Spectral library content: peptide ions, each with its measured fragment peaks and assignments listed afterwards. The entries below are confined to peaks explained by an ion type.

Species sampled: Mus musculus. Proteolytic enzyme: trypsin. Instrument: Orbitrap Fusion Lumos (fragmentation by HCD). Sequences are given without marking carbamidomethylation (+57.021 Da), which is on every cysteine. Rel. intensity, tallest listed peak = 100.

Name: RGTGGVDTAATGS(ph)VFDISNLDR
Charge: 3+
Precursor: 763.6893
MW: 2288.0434
[175.119,41] [y1]; [290.147,10] [y2]; [363.681,11] [b8-H2O^2]; [399.199,18] [b9-H2O^2]; [443.723,11] [b10^2]; [494.247,12] [b11^2]; [517.275,15] [y4]; [528.288,15] [b6];
[604.305,55] [y5]; [643.315,39] [b7]; [717.387,48] [y6]; [726.356,21] [b8-H2O]; [744.365,28] [b8]; [774.890,10] [y15-H3PO4^2]; [775.389,11] [y15-H3PO4^2 iso1]; [815.399,56] [b9];
[832.414,62] [y7]; [858.440,19] [a10]; [886.439,68] [b10]; [979.485,100] [y8]; [987.479,19] [b11]; [1113.527,50] [b13-H3PO4]; [1204.596,26] [y11-H3PO4]; [1305.649,16] [y12-H3PO4]
//
How sure: almost certain